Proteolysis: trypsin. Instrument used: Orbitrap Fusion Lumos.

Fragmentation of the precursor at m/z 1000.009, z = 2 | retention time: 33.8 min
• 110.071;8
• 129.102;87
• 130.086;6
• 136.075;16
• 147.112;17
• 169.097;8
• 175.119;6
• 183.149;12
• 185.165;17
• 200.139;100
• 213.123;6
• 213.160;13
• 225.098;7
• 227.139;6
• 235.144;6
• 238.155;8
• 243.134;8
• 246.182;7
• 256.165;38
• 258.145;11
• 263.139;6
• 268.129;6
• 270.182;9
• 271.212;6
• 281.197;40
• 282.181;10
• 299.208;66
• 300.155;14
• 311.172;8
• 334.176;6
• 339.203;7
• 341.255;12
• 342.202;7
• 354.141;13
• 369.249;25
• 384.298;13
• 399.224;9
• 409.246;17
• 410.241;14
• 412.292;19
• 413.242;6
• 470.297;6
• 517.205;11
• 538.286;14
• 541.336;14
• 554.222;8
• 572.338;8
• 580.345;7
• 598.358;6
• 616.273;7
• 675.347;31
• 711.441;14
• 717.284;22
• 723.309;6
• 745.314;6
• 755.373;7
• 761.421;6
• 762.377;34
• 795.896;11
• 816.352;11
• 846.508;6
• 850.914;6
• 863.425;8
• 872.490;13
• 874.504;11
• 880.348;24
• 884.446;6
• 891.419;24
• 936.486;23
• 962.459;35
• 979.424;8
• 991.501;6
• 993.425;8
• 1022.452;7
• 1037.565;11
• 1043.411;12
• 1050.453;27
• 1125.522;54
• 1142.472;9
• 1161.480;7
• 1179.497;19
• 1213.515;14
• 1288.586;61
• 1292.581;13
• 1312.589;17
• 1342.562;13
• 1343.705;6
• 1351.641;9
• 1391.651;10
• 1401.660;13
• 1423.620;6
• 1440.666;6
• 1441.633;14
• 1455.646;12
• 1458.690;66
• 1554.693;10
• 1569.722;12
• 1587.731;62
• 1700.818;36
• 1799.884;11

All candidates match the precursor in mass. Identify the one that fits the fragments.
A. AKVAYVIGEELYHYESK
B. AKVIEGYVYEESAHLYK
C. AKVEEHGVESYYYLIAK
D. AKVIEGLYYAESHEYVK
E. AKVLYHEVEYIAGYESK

D, i.e. AKVIEGLYYAESHEYVK. Matches (b and y ions) = 6 for A, 13 for B, 6 for C, 25 for D and 8 for E.

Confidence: 0.99
Peak assignments: b2 = 200.139 | y1-H2O = 129.102 | y12 = 1458.690 | b3 = 299.208 | y13 = 1587.731 | y10 = 1288.586 | y9 = 1125.522 | b3-H2O = 281.197 | y14 = 1700.818 | y8 = 962.459 | y6 = 762.377 | y5 = 675.347 | y7 = 891.419 | b4 = 412.292 | y1 = 147.112 | internal VI-CO = 185.165 | y3 = 409.246 | Imm-Y = 136.075 | b5 = 541.336 | internal IEG = 300.155 | b7 = 711.441 | y4 = 538.286 | internal ESH = 354.141 | y11 = 1401.660 | internal VI = 213.160 | a4 = 384.298 | internal KVI = 341.255 | y13-H2O = 1569.722 | b14 2+ = 795.896 | internal SHEY = 517.205 | y15 = 1799.884 | b8 = 874.504 | b9 = 1037.565 | b3-NH3 = 282.181 | internal VIEG = 399.224 | internal IE = 243.134 | Imm-H = 110.071 | internal SH = 225.098 | b6-H2O = 580.345 | y2 = 246.182 | internal VIE = 342.202 | internal YV-CO = 235.144 | b6 = 598.358 | y1-NH3 = 130.086 | prec-NH3 2+ = 991.501 | internal GLY = 334.176 | a3 = 271.212 | internal YV = 263.139 | y14 2+ = 850.914 | a8 = 846.508 | y12-H2O = 1440.666 | internal IEGL = 413.242 | internal KVIE = 470.297